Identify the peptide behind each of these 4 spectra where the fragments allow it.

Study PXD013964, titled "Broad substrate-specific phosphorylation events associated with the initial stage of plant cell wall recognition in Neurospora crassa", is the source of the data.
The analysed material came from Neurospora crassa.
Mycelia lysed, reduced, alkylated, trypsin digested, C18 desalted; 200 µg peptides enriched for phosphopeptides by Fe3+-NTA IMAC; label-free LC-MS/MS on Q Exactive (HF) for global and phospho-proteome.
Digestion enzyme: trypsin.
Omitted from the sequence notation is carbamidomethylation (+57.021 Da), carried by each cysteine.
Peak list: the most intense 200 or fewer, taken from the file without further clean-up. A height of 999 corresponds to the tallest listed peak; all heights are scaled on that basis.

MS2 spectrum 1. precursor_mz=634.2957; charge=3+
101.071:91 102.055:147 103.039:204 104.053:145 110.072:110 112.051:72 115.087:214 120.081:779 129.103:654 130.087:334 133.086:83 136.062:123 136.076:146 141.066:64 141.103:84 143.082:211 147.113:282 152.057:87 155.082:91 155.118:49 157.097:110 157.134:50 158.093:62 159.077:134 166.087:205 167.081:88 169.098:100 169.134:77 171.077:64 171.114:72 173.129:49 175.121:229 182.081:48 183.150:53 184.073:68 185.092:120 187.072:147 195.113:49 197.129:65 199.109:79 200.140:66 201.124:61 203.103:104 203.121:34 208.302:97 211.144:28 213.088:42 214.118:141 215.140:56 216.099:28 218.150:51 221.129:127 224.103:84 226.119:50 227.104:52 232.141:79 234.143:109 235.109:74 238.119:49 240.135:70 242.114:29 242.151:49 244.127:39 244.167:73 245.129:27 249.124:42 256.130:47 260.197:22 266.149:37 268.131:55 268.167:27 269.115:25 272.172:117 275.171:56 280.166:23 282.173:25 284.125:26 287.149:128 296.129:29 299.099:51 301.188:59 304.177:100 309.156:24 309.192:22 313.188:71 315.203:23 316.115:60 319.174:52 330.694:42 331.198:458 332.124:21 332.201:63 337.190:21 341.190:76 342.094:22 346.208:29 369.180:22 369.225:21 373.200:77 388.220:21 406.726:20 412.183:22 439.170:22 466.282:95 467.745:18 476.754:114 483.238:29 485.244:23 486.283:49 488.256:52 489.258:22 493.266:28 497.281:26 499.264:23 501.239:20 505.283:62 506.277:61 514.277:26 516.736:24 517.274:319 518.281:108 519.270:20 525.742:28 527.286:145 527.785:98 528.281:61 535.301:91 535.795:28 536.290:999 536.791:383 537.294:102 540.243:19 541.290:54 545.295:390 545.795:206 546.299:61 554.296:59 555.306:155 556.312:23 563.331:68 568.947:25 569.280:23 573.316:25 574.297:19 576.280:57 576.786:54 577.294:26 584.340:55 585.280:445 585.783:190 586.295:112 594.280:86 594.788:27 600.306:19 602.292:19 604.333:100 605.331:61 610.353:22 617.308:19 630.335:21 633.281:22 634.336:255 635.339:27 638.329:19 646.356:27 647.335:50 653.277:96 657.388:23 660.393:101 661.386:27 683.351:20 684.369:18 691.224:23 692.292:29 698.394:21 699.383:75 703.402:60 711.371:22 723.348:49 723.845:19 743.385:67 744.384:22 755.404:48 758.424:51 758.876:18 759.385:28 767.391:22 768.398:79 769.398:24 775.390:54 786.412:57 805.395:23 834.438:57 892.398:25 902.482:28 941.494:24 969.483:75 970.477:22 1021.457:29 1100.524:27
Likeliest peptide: TTFRPAS[Phospho]PEMVSSVPSK
Posterior probability: 90%
Bonds covered: 8 of 16
Order taken from the database: F3-R4, P5-E9, S12-V14
Labelled peaks: 102.055: immonium E, 104.053: immonium M, 120.081: immonium F, 129.103: y1-H2O, 130.087: y1-NH3, 147.113: y1, 157.097: y3-H2O++, 185.092: b2-H2O, 203.103: b2, 234.143: y2, 313.188: y3-H2O, 331.198: y3, 332.201: y3 isotope, 412.183: b7-H2O++, 485.244: b9-H3PO4++, 488.256: b4-H2O, 489.258: b4-H2O isotope, 506.277: b4, 586.295: b5-NH3, 600.306: b11-H3PO4++, 604.333: y6, 605.331: y6 isotope, 703.402: y7, 743.385: b7-H3PO4, 744.384: b7-H3PO4 isotope, 834.438: y8, 969.483: b9-H3PO4, 1100.524: b10-H3PO4

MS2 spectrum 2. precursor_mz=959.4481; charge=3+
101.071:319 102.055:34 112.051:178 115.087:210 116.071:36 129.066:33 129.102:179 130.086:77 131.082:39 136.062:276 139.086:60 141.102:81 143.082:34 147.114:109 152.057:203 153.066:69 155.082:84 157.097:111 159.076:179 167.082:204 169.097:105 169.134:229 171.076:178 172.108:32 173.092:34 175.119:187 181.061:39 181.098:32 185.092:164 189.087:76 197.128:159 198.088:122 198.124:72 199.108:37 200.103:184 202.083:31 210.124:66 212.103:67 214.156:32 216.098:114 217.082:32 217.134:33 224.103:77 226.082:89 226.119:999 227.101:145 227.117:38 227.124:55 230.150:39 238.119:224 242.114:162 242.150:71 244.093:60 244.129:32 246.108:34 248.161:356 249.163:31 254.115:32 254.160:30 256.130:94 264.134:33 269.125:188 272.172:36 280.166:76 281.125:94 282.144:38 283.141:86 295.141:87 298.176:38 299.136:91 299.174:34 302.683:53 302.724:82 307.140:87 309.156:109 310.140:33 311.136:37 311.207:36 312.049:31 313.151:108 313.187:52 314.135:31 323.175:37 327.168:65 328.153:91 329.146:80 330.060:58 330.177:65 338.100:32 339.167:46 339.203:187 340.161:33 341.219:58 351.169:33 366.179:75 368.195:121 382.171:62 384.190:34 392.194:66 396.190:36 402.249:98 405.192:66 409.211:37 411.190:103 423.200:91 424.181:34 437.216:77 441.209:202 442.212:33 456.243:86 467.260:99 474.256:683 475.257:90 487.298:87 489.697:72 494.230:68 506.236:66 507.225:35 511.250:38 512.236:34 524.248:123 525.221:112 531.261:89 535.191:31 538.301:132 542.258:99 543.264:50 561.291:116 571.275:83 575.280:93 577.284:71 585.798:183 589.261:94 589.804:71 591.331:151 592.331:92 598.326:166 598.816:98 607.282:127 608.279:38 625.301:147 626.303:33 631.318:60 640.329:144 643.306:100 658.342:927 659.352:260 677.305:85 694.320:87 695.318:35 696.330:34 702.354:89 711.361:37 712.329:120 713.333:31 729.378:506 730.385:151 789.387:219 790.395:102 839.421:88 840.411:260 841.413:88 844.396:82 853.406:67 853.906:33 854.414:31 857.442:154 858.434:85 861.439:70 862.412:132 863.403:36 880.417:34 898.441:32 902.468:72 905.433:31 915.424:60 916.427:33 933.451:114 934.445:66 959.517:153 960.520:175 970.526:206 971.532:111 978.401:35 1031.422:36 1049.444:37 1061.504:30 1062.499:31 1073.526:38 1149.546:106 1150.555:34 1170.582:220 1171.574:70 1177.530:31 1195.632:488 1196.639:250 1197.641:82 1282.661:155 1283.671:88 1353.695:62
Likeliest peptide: TGGPQTTS[Phospho]PAAQSTASASPQIQAPSPETK
Posterior probability: 65%
Other contenders: TGGPQTTSPAAQSTAS[Phospho]ASPQIQAPSPETK, probability 15%; TGGPQTTSPAAQS[Phospho]TASASPQIQAPSPETK, probability 10%; TGGPQTTSPAAQST[Phospho]ASASPQIQAPSPETK, probability 5%
Positional isomers that this scan does not fully resolve.
Labelled peaks for the first candidate: 101.071: immonium Q, 102.055: immonium E, 116.071: y2-NH3++, 129.102: y1-H2O, 130.086: y1-NH3, 131.082: a2, 147.114: y1, 159.076: b2, 198.088: b3-H2O, 212.103: internal-GGP, 216.098: b3, 230.150: y2-H2O, 238.119: internal-ASP-H2O, 246.108: internal-SAS, 248.161: y2, 249.163: y2 isotope, 256.130: internal-ASP, 264.134: internal-PSP-H2O, 282.144: internal-PSP, 283.141: internal-GPQ, 295.141: b4-H2O, 309.156: internal-PQT-H2O, 310.140: internal-PET-H2O, 313.151: b4, 313.187: internal-IQA, 314.135: internal-SPE, 327.168: internal-PQT, 328.153: internal-PET, 339.203: internal-PQI, 340.161: internal-GGPQ, 368.195: internal-PAAQ, 384.190: internal-GPQT, 411.190: internal-PSPE, 423.200: b5-H2O, 424.181: b5-NH3, 441.209: b5, 442.212: b5 isotope, 456.243: y4-H2O, 467.260: internal-PQIQ, 474.256: y4, 475.257: y4 isotope, 512.236: internal-PSPET, 524.248: b6-H2O, 538.301: internal-PQIQA, 542.258: b6, 543.264: b6 isotope, 561.291: y5, 589.804: y11-NH3++, 598.326: y11++, 625.301: b7-H2O, 626.303: b7-H2O isotope, 640.329: y6-H2O, 643.306: b7, 658.342: y6, 711.361: y7-H2O, 712.329: b8-H3PO4, 713.333: b8-H3PO4 isotope, 729.378: y7, 730.385: y7 isotope, 839.421: y8-H2O, 840.411: y8-NH3, 841.413: y8-NH3 isotope, 857.442: y8, 880.417: b10-H3PO4, 970.526: y9, 971.532: y9 isotope, 978.401: b10, 1031.422: b11-H2O, 1049.444: b11, 1195.632: y11, 1196.639: y11 isotope, 1197.641: y11 2nd isotope, 1282.661: y12, 1283.671: y12 isotope, 1353.695: y13

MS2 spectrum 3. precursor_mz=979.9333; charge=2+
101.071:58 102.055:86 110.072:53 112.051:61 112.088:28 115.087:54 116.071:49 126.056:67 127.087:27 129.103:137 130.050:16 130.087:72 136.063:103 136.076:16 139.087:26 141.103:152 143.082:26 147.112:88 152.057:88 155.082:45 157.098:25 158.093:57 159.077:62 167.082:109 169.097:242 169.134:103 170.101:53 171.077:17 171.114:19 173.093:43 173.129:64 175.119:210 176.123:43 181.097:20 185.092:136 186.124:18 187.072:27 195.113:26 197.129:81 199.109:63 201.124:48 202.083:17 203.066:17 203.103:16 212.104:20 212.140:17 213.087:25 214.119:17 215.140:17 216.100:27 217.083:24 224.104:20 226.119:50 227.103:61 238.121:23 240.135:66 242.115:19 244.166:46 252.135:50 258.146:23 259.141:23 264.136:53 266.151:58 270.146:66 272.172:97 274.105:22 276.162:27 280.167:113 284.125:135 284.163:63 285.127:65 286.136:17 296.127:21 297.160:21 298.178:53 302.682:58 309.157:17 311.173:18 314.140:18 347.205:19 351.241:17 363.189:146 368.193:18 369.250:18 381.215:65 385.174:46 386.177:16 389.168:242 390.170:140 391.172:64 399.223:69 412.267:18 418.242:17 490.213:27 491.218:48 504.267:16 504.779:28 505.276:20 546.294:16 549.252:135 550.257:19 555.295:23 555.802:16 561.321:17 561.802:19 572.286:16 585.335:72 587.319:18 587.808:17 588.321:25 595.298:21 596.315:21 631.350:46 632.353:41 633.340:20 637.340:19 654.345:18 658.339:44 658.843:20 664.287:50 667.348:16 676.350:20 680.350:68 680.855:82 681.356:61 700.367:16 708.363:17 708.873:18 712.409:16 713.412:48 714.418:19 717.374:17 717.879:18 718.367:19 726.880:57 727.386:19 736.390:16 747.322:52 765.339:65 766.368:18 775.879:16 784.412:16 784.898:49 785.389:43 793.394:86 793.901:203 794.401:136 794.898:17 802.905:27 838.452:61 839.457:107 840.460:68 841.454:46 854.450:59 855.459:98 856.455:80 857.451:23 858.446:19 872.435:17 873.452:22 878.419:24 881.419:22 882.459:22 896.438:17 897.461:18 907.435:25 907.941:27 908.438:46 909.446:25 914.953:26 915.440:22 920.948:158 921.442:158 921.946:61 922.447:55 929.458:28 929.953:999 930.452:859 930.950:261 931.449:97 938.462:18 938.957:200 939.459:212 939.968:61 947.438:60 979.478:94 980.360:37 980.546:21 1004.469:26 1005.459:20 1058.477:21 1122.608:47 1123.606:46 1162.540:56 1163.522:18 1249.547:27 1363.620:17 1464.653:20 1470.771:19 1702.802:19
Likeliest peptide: VPSLTNSSQS[Phospho]ITDGESEK
Posterior probability: 70%
Other contenders: VPSLTNSS[Phospho]QSITDGESEK, probability 10%
Positional isomers that this scan does not fully resolve.
Labelled peaks for the first candidate: 101.071: immonium Q, 102.055: immonium E, 129.103: y1-H2O, 130.087: y1-NH3, 147.112: y1, 169.134: a2, 197.129: b2, 258.146: y2-H2O, 266.151: b3-H2O, 276.162: y2, 284.163: b3, 363.189: y3, 549.252: y5, 550.257: y5 isotope, 664.287: y6, 747.322: y7-H2O, 765.339: y7, 878.419: y8, 881.419: y17-H3PO4++, 896.438: b9-H2O, 947.438: y9-H3PO4, 1162.540: y11-H3PO4, 1249.547: y12-H3PO4, 1363.620: y13-H3PO4, 1464.653: y14-H3PO4

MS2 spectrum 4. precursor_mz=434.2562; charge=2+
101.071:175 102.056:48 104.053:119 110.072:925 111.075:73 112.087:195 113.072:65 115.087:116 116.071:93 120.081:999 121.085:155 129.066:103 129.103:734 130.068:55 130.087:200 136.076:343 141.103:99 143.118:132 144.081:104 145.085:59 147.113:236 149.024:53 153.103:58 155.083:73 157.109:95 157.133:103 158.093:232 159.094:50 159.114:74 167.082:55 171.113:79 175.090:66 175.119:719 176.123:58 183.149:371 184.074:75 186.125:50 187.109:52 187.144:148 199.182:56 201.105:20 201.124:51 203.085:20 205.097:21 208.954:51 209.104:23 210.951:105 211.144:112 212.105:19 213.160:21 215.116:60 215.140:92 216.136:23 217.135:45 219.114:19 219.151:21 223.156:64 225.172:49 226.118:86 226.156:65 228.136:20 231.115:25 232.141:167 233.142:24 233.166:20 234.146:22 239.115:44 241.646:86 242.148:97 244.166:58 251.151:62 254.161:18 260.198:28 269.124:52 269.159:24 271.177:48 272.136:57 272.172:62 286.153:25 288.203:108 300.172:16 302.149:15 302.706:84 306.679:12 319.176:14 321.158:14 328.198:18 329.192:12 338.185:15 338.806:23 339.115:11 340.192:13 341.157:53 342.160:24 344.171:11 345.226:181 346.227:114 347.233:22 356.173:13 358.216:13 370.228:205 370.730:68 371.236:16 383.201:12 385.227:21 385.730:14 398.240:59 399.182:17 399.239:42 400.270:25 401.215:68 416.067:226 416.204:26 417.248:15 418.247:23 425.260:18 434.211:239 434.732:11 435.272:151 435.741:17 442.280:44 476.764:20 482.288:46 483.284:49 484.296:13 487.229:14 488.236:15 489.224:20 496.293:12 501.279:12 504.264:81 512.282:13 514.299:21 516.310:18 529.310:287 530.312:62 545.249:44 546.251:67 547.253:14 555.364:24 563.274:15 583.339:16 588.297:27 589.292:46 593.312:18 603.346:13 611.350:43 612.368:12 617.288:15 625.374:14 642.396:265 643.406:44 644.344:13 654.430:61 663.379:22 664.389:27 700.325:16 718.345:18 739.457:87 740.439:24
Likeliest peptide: QPIERPK
Posterior probability: 90%
Bonds covered: 6 of 6
Order taken from the database: none
Labelled peaks: 101.071: a1, 102.056: immonium E, 112.087: immonium R-NH3, 129.103: y1-H2O, 130.087: y1-NH3, 147.113: y1, 226.118: b2, 226.156: y2-H2O, 244.166: y2, 370.228: y6++, 370.730: y6++ isotope, 400.270: y3, 512.282: y4-NH3, 529.310: y4, 530.312: y4 isotope, 625.374: y5-NH3, 642.396: y5